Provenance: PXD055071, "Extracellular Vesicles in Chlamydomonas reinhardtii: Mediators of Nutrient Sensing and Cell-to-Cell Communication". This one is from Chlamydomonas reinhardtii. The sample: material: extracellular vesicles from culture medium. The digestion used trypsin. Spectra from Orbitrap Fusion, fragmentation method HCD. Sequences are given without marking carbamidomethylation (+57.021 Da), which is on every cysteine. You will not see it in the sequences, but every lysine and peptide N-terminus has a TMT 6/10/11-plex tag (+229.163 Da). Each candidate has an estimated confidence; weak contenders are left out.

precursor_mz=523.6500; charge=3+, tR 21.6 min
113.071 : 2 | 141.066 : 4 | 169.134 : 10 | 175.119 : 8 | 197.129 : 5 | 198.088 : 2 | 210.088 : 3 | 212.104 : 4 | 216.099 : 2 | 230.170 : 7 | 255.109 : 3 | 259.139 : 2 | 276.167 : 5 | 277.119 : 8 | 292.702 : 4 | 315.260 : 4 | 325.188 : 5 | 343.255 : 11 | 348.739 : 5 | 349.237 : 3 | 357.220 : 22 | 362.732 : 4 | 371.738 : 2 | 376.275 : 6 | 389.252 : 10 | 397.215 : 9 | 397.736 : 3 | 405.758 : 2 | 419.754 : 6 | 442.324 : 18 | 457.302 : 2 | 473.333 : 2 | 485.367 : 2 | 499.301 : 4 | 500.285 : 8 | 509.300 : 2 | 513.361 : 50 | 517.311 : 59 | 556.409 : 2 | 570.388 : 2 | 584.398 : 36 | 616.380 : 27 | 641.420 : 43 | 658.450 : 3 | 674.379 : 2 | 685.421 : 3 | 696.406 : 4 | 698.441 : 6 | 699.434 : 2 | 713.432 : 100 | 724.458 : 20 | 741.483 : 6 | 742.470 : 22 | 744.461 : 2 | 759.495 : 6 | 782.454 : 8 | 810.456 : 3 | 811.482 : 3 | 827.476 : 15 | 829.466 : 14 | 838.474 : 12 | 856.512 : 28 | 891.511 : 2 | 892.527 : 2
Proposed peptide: IVAAGTNPVQLTR (0.99)
Monoisotopic mass: 1567.9249 Da
Intensity explained: 79%
Bond coverage: 12 of 12
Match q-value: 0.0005
Taxon: Chlamydomonas reinhardtii
Residues whose order the peaks leave open: none
Fragment annotation:
m/z 169.134: int PV-CO
m/z 175.119: y1+
m/z 197.129: int PV
m/z 198.088: int TN-H2O
m/z 212.104: int NP
m/z 216.099: int TN
m/z 230.170: intact tag
m/z 259.139: y2-NH3+
m/z 276.167: y2+
m/z 315.260: a1+
m/z 325.188: int PVQ
m/z 343.255: b1+
m/z 357.220: y6++
m/z 389.252: y3+
m/z 442.324: b2+
m/z 485.367: a3+
m/z 499.301: y4-H2O+
m/z 500.285: y4-NH3+
m/z 513.361: b3+
m/z 517.311: y4+
m/z 584.398: b4+
m/z 616.380: y5+
m/z 641.420: b5+
m/z 696.406: y6-NH3+
m/z 713.432: y6+
m/z 724.458: b6-H2O+
m/z 742.470: b6+
m/z 810.456: y7-NH3+
m/z 827.476: y7+
m/z 856.512: b7+